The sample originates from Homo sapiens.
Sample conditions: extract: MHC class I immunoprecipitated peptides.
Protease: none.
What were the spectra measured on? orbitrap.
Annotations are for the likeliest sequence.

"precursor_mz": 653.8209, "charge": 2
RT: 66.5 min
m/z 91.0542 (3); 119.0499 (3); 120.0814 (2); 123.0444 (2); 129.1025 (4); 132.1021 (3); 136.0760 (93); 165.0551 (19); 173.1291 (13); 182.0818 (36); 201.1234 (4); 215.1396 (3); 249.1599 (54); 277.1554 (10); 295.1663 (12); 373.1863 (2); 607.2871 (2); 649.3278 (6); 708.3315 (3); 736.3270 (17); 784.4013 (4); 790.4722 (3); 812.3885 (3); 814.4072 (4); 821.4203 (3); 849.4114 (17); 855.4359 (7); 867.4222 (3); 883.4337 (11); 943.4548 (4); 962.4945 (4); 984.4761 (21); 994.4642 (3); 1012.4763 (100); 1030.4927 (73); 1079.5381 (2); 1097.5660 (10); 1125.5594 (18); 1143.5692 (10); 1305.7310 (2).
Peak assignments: 182.08 = y1+ +Y | 295.17 = y2+ +L | 814.41 = y6+ | 943.45 = y7+ +E | 1030.49 = y8+ +S | 1143.57 = y9+ +L | 277.16 = b2+ +YL | 649.33 = b5+ +SER | 812.39 = b6+ +Y | 883.43 = b7+ +A | 1012.48 = b8+ +E | 1125.56 = b9+ +L | 994.46 = b8-H2O+ | 249.16 = a2+ | 784.40 = a6+ | 855.44 = a7+ | 984.48 = a8+ | 1097.57 = a9+ | 173.13 = int. LS-CO | 201.12 = int. LS | 373.19 = int. SER | 136.08 = imm Y
Shortlist:
  YLSERYAELY	near certain
Modified residues: none; Calculated monoisotopic mass: 1305.6241 Da; Precursor error: +2.4 ppm; Matched intensity: 84%; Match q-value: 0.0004; From protein: Immediate early response gene 5-like protein (IER5L, Q5T953); Species: Homo sapiens; Order not fixed by the main ion series: none